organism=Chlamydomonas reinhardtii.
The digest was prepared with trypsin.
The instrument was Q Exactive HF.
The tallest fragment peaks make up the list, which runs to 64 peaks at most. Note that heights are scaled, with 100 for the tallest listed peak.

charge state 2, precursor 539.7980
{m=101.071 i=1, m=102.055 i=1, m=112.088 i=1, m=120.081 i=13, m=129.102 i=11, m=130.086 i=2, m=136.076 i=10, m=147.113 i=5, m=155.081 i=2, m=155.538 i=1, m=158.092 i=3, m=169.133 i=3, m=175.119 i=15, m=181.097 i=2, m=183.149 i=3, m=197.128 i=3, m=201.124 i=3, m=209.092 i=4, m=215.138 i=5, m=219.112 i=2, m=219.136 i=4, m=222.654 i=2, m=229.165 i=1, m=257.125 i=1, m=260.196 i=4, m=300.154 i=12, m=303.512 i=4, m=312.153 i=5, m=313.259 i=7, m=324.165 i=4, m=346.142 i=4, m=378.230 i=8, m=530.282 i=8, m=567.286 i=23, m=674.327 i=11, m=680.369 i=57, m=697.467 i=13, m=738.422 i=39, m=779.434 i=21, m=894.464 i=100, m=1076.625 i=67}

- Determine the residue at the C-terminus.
  Arginine (R).

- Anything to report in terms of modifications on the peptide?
  Modifications to report: none.

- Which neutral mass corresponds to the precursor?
  Subtract 1.00728 from the m/z and multiply the result by 2: 1077.581 Da.

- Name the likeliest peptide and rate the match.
  ALDVLTQYR (prob. 99%)

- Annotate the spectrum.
  894.464: y7, 680.369: y5, 567.286: y4, 779.434: y6, 175.119: y1, 300.154: b3, 136.076: Imm-Y, 215.138: LT internal, 197.128: LT-H2O internal, 158.092: y1-NH3, 112.088: Imm-R-NH3, 101.071: Imm-Q